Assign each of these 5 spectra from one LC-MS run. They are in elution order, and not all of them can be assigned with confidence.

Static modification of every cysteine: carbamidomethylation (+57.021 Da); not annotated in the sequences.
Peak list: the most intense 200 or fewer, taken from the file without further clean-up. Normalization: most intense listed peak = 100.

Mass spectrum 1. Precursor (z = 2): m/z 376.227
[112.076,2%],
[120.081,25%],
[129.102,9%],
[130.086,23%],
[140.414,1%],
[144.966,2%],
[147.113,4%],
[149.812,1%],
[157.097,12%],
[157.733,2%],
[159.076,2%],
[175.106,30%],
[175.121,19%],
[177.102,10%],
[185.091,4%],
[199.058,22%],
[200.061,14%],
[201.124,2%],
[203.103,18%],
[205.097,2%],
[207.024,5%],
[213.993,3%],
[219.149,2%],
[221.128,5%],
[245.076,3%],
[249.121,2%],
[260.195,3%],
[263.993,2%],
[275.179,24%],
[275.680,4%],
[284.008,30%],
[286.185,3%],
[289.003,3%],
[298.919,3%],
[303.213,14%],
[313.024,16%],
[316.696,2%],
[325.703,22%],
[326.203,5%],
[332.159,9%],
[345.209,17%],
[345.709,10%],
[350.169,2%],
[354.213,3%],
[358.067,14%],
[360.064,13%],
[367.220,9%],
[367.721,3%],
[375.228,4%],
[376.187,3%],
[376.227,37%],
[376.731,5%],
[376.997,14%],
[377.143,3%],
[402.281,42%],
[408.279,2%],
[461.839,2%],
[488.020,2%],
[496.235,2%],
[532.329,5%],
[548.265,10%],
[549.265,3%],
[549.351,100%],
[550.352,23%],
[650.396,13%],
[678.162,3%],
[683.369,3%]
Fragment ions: 175.121 y1+, 303.213 y2+, 402.281 y3+, 549.351 y4+, 275.179 y4++, 650.396 y5+, 325.703 y5++, 203.103 b2+, 350.169 b3+, 286.185 y2-NH3+, 532.329 y4-NH3+, 316.696 y5-H2O++, 185.091 b2-H2O+, 332.159 b3-H2O+, 175.106 a2+, 367.220 prec-H2O++, 376.227 prec++, 221.128 internal TF-CO, 249.121 internal TF, 120.081 Imm-F, 275.680 y4++ isotope, 326.203 y5++ isotope, 367.721 prec-H2O++ isotope, 376.731 prec++ isotope, 550.352 y4+ isotope
Putative peptide: TTFVKR (0.98)
Cleavages seen: 5 of 5
Protein match: GTP-binding nuclear protein Ran (RAN, P62826)
Protein positions: 24-29
Organism: Homo sapiens
Measured neutral mass: 750.439 Da

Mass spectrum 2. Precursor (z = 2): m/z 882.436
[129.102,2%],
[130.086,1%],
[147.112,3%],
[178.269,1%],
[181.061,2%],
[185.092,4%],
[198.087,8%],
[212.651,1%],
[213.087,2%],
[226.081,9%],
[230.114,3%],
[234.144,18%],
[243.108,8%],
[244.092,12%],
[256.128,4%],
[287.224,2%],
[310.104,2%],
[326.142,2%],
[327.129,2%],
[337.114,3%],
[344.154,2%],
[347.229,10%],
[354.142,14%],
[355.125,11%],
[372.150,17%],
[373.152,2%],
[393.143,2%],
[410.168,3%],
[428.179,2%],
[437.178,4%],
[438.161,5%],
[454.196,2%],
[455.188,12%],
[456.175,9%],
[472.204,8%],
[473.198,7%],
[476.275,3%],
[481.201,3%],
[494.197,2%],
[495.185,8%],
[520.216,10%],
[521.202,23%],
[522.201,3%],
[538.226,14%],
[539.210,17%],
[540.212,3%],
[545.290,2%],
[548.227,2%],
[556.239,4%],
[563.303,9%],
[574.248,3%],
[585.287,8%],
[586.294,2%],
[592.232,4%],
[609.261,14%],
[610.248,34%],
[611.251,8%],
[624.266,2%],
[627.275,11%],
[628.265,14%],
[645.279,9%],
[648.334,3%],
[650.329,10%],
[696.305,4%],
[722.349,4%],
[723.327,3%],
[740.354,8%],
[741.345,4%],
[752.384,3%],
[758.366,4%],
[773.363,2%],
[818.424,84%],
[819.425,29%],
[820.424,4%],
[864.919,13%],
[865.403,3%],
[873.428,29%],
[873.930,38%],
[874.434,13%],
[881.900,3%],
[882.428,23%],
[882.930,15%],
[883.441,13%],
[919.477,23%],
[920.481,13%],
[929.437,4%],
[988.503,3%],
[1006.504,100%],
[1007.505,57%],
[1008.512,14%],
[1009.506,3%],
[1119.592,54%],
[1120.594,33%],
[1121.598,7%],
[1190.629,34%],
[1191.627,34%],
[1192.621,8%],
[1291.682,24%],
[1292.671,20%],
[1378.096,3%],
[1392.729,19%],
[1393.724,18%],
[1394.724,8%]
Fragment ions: 147.112 y1+, 234.144 y2+, 347.229 y3+, 476.275 y4+, 563.303 y5+, 650.329 y6+, 818.424 y8+, 919.477 y9+, 1006.504 y10+, 1119.592 y11+, 1190.629 y12+, 1291.682 y13+, 1392.729 y14+, 244.092 b2+, 372.150 b3+, 473.198 b4+, 574.248 b5+, 645.279 b6+, 758.366 b7+, 129.102 y1-H2O+, 130.086 y1-NH3+, 545.290 y5-H2O+, 988.503 y10-H2O+, 752.384 y15-NH3++, 226.081 b2-H2O+, 354.142 b3-H2O+, 355.125 b3-NH3+, 455.188 b4-H2O+, 456.175 b4-NH3+, 556.239 b5-H2O+, 627.275 b6-H2O+, 628.265 b6-NH3+, 740.354 b7-H2O+, 741.345 b7-NH3+, 929.437 b9-NH3+, 344.154 a3+, 873.428 prec-H2O++, 873.930 prec-NH3++, 230.114 internal QT, 256.128 internal PAS, 472.204 internal PASSE, 585.287 internal PASSEI, 373.152 b3+ isotope, 586.294 internal PASSEI isotope, 819.425 y8+ isotope, 820.424 y8+ 2nd isotope, 874.434 prec-NH3++ isotope, 920.481 y9+ isotope, 1007.505 y10+ isotope, 1008.512 y10+ 2nd isotope, 1120.594 y11+ isotope, 1121.598 y11+ 2nd isotope, 1191.627 y12+ isotope, 1192.621 y12+ 2nd isotope, 1393.724 y14+ isotope, 1394.724 y14+ 2nd isotope
Putative peptide: QN[+0.9840]QTTAISTPASSEISK (0.45); else Q[+0.9840]NQTTAISTPASSEISK (0.30); else QNQ[+0.9840]TTAISTPASSEISK (0.20)
The peaks do not settle the modification site.
Protein match: E3 SUMO-protein ligase RanBP2 (RANBP2, P49792)
Protein positions: 1753-1769
Organism: Homo sapiens
Measured neutral mass: 1762.857 Da

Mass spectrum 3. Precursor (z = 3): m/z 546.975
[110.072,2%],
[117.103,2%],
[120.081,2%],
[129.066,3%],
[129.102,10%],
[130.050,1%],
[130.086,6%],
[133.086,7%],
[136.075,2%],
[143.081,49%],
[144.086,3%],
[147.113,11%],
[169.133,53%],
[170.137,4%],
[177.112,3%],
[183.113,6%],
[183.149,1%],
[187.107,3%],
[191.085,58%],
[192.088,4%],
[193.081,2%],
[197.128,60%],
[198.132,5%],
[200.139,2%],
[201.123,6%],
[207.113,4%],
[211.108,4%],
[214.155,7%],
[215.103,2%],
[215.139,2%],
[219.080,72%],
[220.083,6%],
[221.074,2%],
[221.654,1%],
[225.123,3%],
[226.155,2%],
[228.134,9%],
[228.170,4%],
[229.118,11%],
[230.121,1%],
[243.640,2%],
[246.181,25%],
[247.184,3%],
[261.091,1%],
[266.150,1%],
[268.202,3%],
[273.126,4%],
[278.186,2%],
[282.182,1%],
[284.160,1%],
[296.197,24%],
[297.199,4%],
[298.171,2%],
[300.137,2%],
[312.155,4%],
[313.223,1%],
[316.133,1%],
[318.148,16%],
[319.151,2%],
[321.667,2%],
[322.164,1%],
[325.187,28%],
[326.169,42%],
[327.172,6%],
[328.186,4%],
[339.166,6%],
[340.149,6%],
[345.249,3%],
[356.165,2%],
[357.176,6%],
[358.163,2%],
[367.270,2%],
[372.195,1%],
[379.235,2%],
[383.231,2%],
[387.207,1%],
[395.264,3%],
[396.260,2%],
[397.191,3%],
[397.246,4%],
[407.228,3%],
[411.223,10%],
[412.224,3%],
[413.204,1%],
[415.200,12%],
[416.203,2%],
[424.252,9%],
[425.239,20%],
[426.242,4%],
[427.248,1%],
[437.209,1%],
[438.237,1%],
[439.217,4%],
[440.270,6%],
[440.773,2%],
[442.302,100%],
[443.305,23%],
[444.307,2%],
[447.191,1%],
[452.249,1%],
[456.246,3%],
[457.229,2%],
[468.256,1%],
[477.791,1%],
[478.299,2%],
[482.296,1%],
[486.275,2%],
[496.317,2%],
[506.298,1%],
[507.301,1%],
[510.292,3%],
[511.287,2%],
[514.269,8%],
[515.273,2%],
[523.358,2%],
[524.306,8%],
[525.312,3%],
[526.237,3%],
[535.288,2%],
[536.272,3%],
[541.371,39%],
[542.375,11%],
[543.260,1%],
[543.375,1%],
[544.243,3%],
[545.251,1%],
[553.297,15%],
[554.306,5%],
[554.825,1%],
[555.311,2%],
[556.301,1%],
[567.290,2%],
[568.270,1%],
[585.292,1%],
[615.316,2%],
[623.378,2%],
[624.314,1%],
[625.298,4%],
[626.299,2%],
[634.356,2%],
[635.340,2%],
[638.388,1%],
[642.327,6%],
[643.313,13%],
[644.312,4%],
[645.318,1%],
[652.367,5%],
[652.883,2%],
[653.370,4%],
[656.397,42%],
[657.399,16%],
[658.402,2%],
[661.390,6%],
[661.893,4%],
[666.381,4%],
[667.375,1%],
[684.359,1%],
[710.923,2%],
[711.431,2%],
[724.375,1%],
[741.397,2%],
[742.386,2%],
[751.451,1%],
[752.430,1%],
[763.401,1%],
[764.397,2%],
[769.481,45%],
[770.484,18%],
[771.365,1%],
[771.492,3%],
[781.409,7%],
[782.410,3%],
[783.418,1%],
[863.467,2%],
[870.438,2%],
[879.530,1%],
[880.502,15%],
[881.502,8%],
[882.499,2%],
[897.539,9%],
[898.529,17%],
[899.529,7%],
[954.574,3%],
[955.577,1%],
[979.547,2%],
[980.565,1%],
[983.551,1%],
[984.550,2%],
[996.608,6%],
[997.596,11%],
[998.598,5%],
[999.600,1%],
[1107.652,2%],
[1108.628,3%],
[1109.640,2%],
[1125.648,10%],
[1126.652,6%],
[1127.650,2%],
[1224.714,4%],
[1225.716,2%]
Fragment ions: 147.113 y1+, 246.181 y2+, 345.249 y3+, 442.302 y4+, 221.654 y4++, 541.371 y5+, 656.397 y6+, 769.481 y7+, 898.529 y8+, 997.596 y9+, 1125.648 y10+, 1224.714 y11+, 661.390 y12++, 710.923 y13++, 219.080 b2+, 318.148 b3+, 415.200 b4+, 514.269 b5+, 642.327 b6+, 741.397 b7+, 870.438 b8+, 129.102 y1-H2O+, 130.086 y1-NH3+, 228.170 y2-H2O+, 638.388 y6-H2O+, 980.565 y9-NH3+, 1108.628 y10-NH3+, 300.137 b3-H2O+, 397.191 b4-H2O+, 624.314 b6-H2O+, 625.298 b6-NH3+, 724.375 b7-NH3+, 191.085 a2+, 387.207 a4+, 486.275 a5+, 169.133 internal VP-CO, 187.107 internal DV-CO, 197.128 internal VP, 200.139 internal VQ-CO, 201.123 internal VQ[+0.9840]-CO, 215.103 internal DV, 228.134 internal VQ, 229.118 internal VQ[+0.9840], 296.197 internal VPV, 312.155 internal DVP, 325.187 internal PVQ, 328.186 internal LDV, 357.176 internal QVQ[+0.9840], 358.163 internal Q[+0.9840]LD, 395.264 internal VPVV, 411.223 internal DVPV, 424.252 internal VPVQ, 425.239 internal LDVP, 456.246 internal VQVQ[+0.9840], 457.229 internal VQ[+0.9840]LD, 553.297 internal PVQVQ[+0.9840], 666.381 internal PVQVQ[+0.9840]L, 170.137 internal VP-CO isotope, 192.088 a2+ isotope, 198.132 internal VP isotope, 220.083 b2+ isotope, 230.121 internal VQ[+0.9840] isotope, 247.184 y2+ isotope, 297.199 internal VPV isotope, 319.151 b3+ isotope, 412.224 internal DVPV isotope, 416.203 b4+ isotope, 426.242 internal LDVP isotope, 427.248 internal LDVP 2nd isotope, 443.305 y4+ isotope, 444.307 y4+ 2nd isotope, 515.273 b5+ isotope, 542.375 y5+ isotope, 543.375 y5+ 2nd isotope, 626.299 b6-NH3+ isotope, 657.399 y6+ isotope, 658.402 y6+ 2nd isotope, 661.893 y12++ isotope, 711.431 y13++ isotope, 770.484 y7+ isotope, 771.492 y7+ 2nd isotope, 899.529 y8+ isotope, 998.598 y9+ isotope, 999.600 y9+ 2nd isotope, 1109.640 y10-NH3+ isotope, 1126.652 y10+ isotope, 1127.650 y10+ 2nd isotope, 1225.716 y11+ isotope
Putative peptide: SMVPVQVQ[+0.9840]LDVPVVK (0.60); else SMVPVQ[+0.9840]VQLDVPVVK (0.35)
The peaks do not settle the modification site.
Protein match: Regulator of chromosome condensation (RCC1, P18754)
Protein positions: 162-176
Organism: Homo sapiens
Measured neutral mass: 1637.903 Da

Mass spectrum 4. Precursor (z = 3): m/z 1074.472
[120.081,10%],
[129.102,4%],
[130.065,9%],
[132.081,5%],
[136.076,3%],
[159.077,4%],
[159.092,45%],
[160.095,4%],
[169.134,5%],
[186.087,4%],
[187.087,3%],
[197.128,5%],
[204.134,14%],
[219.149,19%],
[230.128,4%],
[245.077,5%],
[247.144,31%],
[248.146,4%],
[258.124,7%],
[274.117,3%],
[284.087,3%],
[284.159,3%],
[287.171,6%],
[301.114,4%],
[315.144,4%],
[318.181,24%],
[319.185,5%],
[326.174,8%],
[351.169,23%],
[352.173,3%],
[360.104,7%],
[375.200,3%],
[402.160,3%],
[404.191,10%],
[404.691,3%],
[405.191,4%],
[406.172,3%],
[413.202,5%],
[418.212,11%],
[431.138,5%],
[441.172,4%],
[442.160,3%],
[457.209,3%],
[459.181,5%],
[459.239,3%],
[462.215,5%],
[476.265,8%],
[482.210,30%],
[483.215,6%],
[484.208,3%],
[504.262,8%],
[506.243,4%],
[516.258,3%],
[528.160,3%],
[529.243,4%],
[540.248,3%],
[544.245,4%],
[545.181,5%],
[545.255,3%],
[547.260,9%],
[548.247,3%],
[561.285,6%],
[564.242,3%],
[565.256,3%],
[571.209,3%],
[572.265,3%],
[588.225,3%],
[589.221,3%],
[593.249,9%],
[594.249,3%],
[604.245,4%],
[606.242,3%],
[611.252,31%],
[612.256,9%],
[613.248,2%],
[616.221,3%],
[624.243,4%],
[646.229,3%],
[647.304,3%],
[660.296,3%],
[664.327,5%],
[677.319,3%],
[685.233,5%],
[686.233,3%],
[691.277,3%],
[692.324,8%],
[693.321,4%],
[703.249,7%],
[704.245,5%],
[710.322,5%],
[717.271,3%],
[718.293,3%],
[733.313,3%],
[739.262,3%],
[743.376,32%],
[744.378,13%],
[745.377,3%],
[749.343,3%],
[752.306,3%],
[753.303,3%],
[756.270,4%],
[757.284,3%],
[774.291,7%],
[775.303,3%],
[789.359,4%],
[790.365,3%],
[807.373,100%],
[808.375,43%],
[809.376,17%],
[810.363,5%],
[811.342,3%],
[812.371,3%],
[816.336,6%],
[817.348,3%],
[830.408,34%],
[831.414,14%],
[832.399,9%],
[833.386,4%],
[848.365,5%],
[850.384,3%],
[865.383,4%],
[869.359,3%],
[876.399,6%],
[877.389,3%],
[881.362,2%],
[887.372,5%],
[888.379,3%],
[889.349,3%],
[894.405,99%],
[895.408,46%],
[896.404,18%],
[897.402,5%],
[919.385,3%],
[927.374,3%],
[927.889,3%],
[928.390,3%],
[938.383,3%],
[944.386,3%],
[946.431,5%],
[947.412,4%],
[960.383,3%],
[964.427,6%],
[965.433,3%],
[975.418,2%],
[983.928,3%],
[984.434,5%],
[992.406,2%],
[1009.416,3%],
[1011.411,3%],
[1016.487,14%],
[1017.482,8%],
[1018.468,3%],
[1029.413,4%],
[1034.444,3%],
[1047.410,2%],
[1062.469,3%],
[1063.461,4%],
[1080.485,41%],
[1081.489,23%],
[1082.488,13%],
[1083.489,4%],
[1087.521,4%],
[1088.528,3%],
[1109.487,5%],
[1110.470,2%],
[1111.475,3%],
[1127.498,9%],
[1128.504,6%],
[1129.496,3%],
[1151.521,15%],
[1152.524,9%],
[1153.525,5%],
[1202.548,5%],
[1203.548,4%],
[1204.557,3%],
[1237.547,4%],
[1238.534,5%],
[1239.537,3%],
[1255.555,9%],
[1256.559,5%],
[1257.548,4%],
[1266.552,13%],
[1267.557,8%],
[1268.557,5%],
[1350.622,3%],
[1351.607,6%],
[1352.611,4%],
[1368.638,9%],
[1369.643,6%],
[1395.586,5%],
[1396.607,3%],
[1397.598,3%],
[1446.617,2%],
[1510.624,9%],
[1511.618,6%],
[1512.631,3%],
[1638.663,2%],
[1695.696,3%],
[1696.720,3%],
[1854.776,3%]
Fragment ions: 204.134 y2+, 351.169 y3+, 482.210 y4+, 611.252 y5+, 710.322 y6+, 807.373 y7+, 404.191 y7++, 894.405 y8+, 1080.485 y9+, 1151.521 y10+, 1266.552 y11+, 1395.586 y12+, 1510.624 y13+, 1638.663 y14+, 1695.696 y15+, 983.928 y18++, 247.144 b2+, 318.181 b3+, 504.262 b4+, 561.285 b5+, 692.324 b6+, 749.343 b7+, 850.384 b8+, 964.427 b9+, 1127.498 b10+, 1255.555 b11+, 1368.638 b12+, 129.102 y1-H2O+, 287.171 y3-CH4SO+, 418.212 y4-CH4SO+, 743.376 y7-CH4SO+, 789.359 y7-H2O+, 830.408 y8-CH4SO+, 876.399 y8-H2O+, 1016.487 y9-CH4SO+, 1062.469 y9-H2O+, 1063.461 y9-NH3+, 1087.521 y10-CH4SO+, 1202.548 y11-CH4SO+, 1446.617 y13-CH4SO+, 975.418 y18-NH3++, 946.431 b9-H2O+, 947.412 b9-NH3+, 1109.487 b10-H2O+, 1110.470 b10-NH3+, 1237.547 b11-H2O+, 1238.534 b11-NH3+, 1350.622 b12-H2O+, 1351.607 b12-NH3+, 219.149 a2+, 476.265 a4+, 664.327 a6+, 159.077 internal GT, 169.134 internal PV-CO, 186.087 internal GQ, 197.128 internal PV, 230.128 internal AW-CO, 245.077 internal DE, 258.124 internal AW, 274.117 internal WS, 284.159 internal SPV, 301.114 internal GQD, 315.144 internal AWG, 360.104 internal DED, 402.160 internal TGQD, 405.191 internal FAW, 406.172 internal NYQ, 413.202 internal SPVE, 431.138 internal DEDA, 457.209 internal PVEM, 462.215 internal FAWG, 604.245 internal PVEMM[+15.9949], 120.081 Imm-F, 136.076 Imm-Y, 159.092 Imm-W, 160.095 Imm-W isotope, 248.146 b2+ isotope, 319.185 b3+ isotope, 352.173 y3+ isotope, 404.691 y7++ isotope, 483.215 y4+ isotope, 612.256 y5+ isotope, 693.321 b6+ isotope, 744.378 y7-CH4SO+ isotope, 745.377 y7-CH4SO+ 2nd isotope, 790.365 y7-H2O+ isotope, 808.375 y7+ isotope, 809.376 y7+ 2nd isotope, 831.414 y8-CH4SO+ isotope, 895.408 y8+ isotope, 896.404 y8+ 2nd isotope, 897.402 y8+ 3rd isotope, 965.433 b9+ isotope, 984.434 y18++ isotope, 1017.482 y9-CH4SO+ isotope, 1081.489 y9+ isotope, 1082.488 y9+ 2nd isotope, 1083.489 y9+ 3rd isotope, 1088.528 y10-CH4SO+ isotope, 1111.475 b10-NH3+ isotope, 1128.504 b10+ isotope, 1152.524 y10+ isotope, 1153.525 y10+ 2nd isotope, 1203.548 y11-CH4SO+ isotope, 1204.557 y11-CH4SO+ 2nd isotope, 1239.537 b11-NH3+ isotope, 1256.559 b11+ isotope, 1267.557 y11+ isotope, 1268.557 y11+ 2nd isotope, 1352.611 b12-NH3+ isotope, 1369.643 b12+ isotope, 1511.618 y13+ isotope, 1512.631 y13+ 2nd isotope
Putative peptide: VFAWGMGTNYQLGTGQDEDAWSPVEMM[+15.9949]GK (0.98)
Cleavages seen: 25 of 28
Protein match: Regulator of chromosome condensation (RCC1, P18754)
Protein positions: 366-394
Organism: Homo sapiens
Measured neutral mass: 3220.394 Da

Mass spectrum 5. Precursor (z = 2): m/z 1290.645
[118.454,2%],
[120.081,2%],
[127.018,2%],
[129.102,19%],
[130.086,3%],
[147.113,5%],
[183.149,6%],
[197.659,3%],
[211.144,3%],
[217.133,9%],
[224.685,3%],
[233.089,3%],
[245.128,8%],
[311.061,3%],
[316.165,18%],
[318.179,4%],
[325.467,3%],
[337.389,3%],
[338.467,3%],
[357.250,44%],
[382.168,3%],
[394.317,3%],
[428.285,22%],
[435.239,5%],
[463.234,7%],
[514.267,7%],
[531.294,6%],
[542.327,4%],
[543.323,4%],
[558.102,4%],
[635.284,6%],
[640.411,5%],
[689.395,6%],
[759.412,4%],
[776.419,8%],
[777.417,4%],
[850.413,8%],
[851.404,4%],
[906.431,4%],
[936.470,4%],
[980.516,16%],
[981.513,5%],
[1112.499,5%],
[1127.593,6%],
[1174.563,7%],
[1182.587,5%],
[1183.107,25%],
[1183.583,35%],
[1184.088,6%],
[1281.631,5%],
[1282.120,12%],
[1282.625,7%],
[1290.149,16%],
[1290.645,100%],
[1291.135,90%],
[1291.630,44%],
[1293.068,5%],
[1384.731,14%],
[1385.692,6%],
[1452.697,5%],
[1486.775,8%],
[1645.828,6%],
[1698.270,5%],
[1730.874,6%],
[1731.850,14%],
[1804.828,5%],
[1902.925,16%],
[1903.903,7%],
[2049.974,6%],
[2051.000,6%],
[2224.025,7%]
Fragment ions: 147.113 y1+, 357.250 y3+, 428.285 y4+, 542.327 y5+, 689.395 y6+, 776.419 y7+, 980.516 y9+, 1127.593 y10+, 1384.731 y13+, 1730.874 y17+, 1902.925 y19+, 2049.974 y20+, 531.294 b5+, 850.413 b8+, 1804.828 b18+, 2224.025 b22+, 1112.499 b22++, 129.102 y1-H2O+, 130.086 y1-NH3+, 759.412 y7-NH3+, 1174.563 y23-NH3++, 514.267 b5-NH3+, 1281.631 prec-H2O++, 1282.120 prec-NH3++, 1290.645 prec++, 183.149 internal PL-CO, 211.144 internal PL, 217.133 internal PF-CO, 245.128 internal PF, 316.165 internal PFA, 318.179 internal LFG, 463.234 internal PFAF, 635.284 internal PFAFGN[+0.9840], 120.081 Imm-F, 777.417 y7+ isotope, 981.513 y9+ isotope, 1282.625 prec-NH3++ isotope
Putative peptide: SKPFAFGN[+0.9840]SSATGSLFGFSFNAPLK (0.98)
Cleavages seen: 12 of 24
Measured neutral mass: 2579.275 Da

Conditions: Source organism: Homo sapiens. Digestion was done with trypsin. Peptide fragmentation: HCD.